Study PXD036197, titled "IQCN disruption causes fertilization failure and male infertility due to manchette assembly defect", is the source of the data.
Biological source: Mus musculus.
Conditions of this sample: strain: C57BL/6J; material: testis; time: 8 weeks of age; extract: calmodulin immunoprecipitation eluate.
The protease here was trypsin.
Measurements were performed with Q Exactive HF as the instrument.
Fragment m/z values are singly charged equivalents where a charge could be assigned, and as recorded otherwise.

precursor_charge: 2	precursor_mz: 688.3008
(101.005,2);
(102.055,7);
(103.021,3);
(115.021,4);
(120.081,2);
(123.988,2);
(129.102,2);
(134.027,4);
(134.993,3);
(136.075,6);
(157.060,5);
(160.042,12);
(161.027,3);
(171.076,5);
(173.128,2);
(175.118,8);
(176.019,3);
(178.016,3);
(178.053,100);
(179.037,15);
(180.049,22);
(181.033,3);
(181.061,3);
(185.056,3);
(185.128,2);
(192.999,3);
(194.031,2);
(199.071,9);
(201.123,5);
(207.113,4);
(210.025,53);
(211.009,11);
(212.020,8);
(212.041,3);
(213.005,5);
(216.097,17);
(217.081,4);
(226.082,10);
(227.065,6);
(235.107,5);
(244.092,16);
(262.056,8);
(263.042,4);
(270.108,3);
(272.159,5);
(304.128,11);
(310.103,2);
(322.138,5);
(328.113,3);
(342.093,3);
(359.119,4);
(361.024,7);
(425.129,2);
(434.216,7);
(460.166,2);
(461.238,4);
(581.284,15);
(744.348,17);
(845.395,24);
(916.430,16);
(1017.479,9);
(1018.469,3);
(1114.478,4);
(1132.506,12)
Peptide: NEDTATYFC[Carbamidomethyl]VR (secure)
Mods: carbamidomethylation on C9
Error: -0.3 ppm
Backbone bonds with an ion: 8 of 10
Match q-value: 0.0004
Organism: Mus musculus
Order not fixed by the main ion series: N1-E2, C9-V10
Peaks accounted for: 102.055 [imm. E] | 120.081 [imm. F] | 136.075 [imm. Y] | 175.118 [y1] | 216.097 [a2] | 226.082 [b2-H2O] | 227.065 [b2-NH3] | 244.092 [b2] | 342.093 [b3-NH3] | 359.119 [b3] | 434.216 [y3] | 460.166 [b4] | 581.284 [y4] | 744.348 [y5] | 845.395 [y6] | 916.430 [y7] | 1017.479 [y8] | 1132.506 [y9]